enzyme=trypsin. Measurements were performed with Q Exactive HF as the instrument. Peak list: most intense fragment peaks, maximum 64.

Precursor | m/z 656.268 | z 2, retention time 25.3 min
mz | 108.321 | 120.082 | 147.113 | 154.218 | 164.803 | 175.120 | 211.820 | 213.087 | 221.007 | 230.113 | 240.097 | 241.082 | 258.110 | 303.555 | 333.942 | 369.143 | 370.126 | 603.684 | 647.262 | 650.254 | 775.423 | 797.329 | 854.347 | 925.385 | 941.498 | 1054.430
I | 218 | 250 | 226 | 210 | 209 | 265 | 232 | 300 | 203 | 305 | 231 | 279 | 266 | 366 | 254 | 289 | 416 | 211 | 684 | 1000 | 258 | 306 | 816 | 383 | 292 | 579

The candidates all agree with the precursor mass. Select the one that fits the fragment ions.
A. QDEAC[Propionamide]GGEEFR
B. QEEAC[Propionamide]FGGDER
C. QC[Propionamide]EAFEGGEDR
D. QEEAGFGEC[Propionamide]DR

Answer: D, QEEAGFGEC[Propionamide]DR.

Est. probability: 99%
Ion assignments: 120.082: immonium F | 175.120: y1 | 230.113: a2 | 240.097: b2-H2O | 241.082: b2-NH3 | 258.110: b2 | 369.143: b3-H2O | 370.126: b3-NH3 | 647.262: p-H2O²⁺ | 650.254: y5 | 797.329: y6 | 854.347: y7 | 925.385: y8 | 1054.430: y9